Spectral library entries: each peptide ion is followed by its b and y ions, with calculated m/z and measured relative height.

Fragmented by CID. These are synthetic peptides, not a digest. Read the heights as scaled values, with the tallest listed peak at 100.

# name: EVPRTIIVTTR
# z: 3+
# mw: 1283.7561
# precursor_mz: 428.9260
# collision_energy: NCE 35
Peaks
175.119=1 y1 | 189.111=1 y3(2+) | 229.118=10 b2 | 238.645=19 y4(2+) |
276.167=8 y2 | 292.164=1 b5(2+) | 295.187=52 y5(2+) | 326.171=86 b3 |
348.706=6 b6(2+) | 351.729=1 y6(2+) | 377.214=47 y3 | 402.253=2 y7(2+) |
405.248=8 b7(2+) | 454.782=3 b8(2+) | 476.283=74 y4 | 480.303=2 y8(2+) |
482.272=1 b4 | 505.306=1 b9(2+) | 528.830=66 y9(2+) | 555.830=1 b10(2+) |
578.364=1 y10(2+) | 583.320=1 b5 | 589.367=100 y5 | 696.404=2 b6 |
702.451=1 y6 | 809.488=1 b7 | 908.556=1 b8

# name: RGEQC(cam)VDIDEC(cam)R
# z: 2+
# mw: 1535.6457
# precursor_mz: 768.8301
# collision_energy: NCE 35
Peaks
214.130=1 b2 | 335.150=37 y2 | 343.172=5 b3 | 365.669=1 b6(2+) |
404.169=1 y6(2+) | 423.182=1 b7(2+) | 464.192=63 y3 | 471.231=2 b4 |
479.724=1 b8(2+) | 537.238=1 b9(2+) | 579.219=4 y4 | 631.262=3 b5 |
681.774=1 b11(2+) | 690.780=1 y11(2+) | 692.303=81 y5 | 730.330=9 b6 |
807.330=5 y6 | 845.357=100 b7 | 906.399=2 y7 | 958.441=10 b8 |
1066.429=2 y8 | 1073.468=92 b9 | 1194.488=5 y9 | 1202.511=38 b10 |
1323.530=1 y10 | 1362.541=4 b11 | 1380.552=7 y11

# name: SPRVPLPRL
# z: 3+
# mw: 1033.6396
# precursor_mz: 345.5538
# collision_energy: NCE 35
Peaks
132.102=1 y1 | 171.100=1 b3(2+) | 185.092=1 b2 | 193.132=7 y3(2+) |
220.634=3 b4(2+) | 269.161=44 b5(2+) | 288.203=1 y2 | 298.200=8 y5(2+) |
325.703=73 b6(2+) | 374.229=1 b7(2+) | 385.256=100 y3 | 425.785=2 y7(2+) |
440.262=9 b4 | 452.280=1 b8(2+) | 474.311=2 y8(2+) | 498.340=2 y4 |
537.314=1 b5 | 595.393=2 y5 | 650.398=2 b6 | 694.461=1 y6 |
747.451=1 b7

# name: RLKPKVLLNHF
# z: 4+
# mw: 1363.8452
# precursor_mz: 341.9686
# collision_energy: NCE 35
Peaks
152.076=1 y2(2+) | 166.086=8 y1 | 199.647=2 b3(2+) | 208.483=1 b5(3+) |
209.098=1 y3(2+) | 241.506=1 b6(3+) | 248.174=1 b4(2+) | 265.640=6 y4(2+) |
270.192=100 b2 | 279.201=15 b7(3+) | 290.845=1 y7(3+) | 303.145=4 y2 |
312.221=11 b5(2+) | 316.895=29 b8(3+) | 322.182=2 y5(2+) | 323.196=40 y8(3+) |
354.910=1 b9(3+) | 361.755=7 b6(2+) | 365.894=1 y9(3+) | 371.716=1 y6(2+) |
398.287=11 b3 | 400.596=27 b10(3+) | 403.589=1 y10(3+) | 417.188=51 y3 |
418.297=77 b7(2+) | 435.763=2 y7(2+) | 484.290=58 y8(2+) | 495.340=1 b4 |
530.272=13 y4 | 531.861=11 b9(2+) | 548.337=1 y9(2+) | 604.879=1 y10(2+) |
623.435=1 b5 | 643.356=2 y5 | 722.504=1 b6 | 742.425=1 y6

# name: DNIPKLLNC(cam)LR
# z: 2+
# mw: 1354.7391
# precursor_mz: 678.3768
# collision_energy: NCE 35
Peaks
230.077=11 b2 | 288.203=1 y2 | 338.184=1 y5(2+) | 341.200=1 b6(2+) |
343.161=2 b3 | 440.214=1 b4 | 448.234=2 y3 | 458.773=5 y7(2+) |
507.300=100 y8(2+) | 562.277=10 y4 | 563.842=8 y9(2+) | 568.309=1 b5 |
591.321=1 b10(2+) | 620.863=23 y10(2+) | 675.361=1 y5 | 681.393=1 b6 |
788.445=29 y6 | 794.477=1 b7 | 908.520=1 b8 | 916.540=5 y7 |
1013.592=62 y8 | 1068.551=1 b9 | 1126.677=1 y9 | 1181.635=1 b10

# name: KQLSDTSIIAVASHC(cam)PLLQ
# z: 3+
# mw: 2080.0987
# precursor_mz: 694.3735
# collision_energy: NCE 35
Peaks
229.142=1 b4(2+) | 257.161=1 b2 | 260.160=3 y2 | 337.179=1 b6(2+) |
370.245=1 b3 | 373.245=1 y3 | 384.197=1 y6(2+) | 437.237=1 b8(2+) |
457.277=1 b4 | 463.232=1 y8(2+) | 470.297=2 y4 | 493.779=1 b9(2+) |
512.766=1 y9(2+) | 529.298=1 b10(2+) | 548.284=1 y10(2+) | 572.304=1 b5 |
578.832=2 b11(2+) | 614.351=2 b12(2+) | 630.328=3 y5 | 657.867=2 b13(2+) |
673.352=1 b6 | 704.884=1 y13(2+) | 726.396=4 b14(2+) | 755.408=1 y14(2+) |
767.387=1 y6 | 806.412=6 b15(2+) | 854.419=1 y7 | 854.938=2 b16(2+) |
856.438=1 y16(2+) | 873.468=1 b8 | 911.480=33 b17(2+) | 925.456=1 y8 |
968.022=100 b18(2+) | 977.009=1 y18(2+) | 986.552=1 b9 | 1024.524=1 y9 |
1057.589=1 b10 | 1095.562=1 y10 | 1156.657=1 b11 | 1208.646=1 y11 |
1227.694=1 b12 | 1314.726=1 b13 | 1451.785=1 b14 | 1711.868=1 y16

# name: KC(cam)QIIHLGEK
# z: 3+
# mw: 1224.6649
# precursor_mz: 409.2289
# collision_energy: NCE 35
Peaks
147.113=22 y1 | 167.092=1 y3(2+) | 209.099=1 b3(2+) | 223.634=2 y4(2+) |
265.641=1 b4(2+) | 276.155=1 y2 | 289.133=9 b2 | 292.164=32 y5(2+) |
322.183=1 b5(2+) | 333.177=27 y3 | 348.706=7 y6(2+) | 390.713=50 b6(2+) |
405.248=1 y7(2+) | 417.191=3 b3 | 446.261=51 y4 | 447.255=26 b7(2+) |
469.277=4 y8(2+) | 475.766=6 b8(2+) | 530.276=32 b4 | 540.287=100 b9(2+) |
549.292=75 y9(2+) | 583.320=56 y5 | 643.360=25 b5 | 696.404=10 y6 |
780.419=4 b6 | 809.488=8 y7 | 893.503=1 b7 | 937.547=1 y8

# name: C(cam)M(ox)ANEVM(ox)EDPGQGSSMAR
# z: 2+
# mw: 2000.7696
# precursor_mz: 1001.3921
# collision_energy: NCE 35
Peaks
308.073=2 b2 | 377.197=2 y3 | 379.110=1 b3 | 464.229=2 y4 |
493.153=3 b4 | 551.261=1 y5 | 608.282=13 y6 | 622.196=5 b5 |
641.264=2 y12(2+) | 721.264=7 b6 | 736.341=3 y7 | 755.319=1 y14(2+) |
793.362=5 y8 | 847.859=1 y16(2+) | 868.300=4 b7 | 890.415=100 y9 |
921.377=3 y17(2+) | 1005.442=1 y10 | 1112.369=40 b9 | 1134.484=10 y11 |
1266.443=1 b11 | 1281.520=23 y12 | 1380.588=9 y13 | 1394.502=6 b12 |
1509.631=3 y14 | 1538.556=2 b14 | 1623.674=3 y15 | 1625.588=1 b15 |
1694.711=3 y16 | 1756.628=1 b16 | 1827.665=3 b17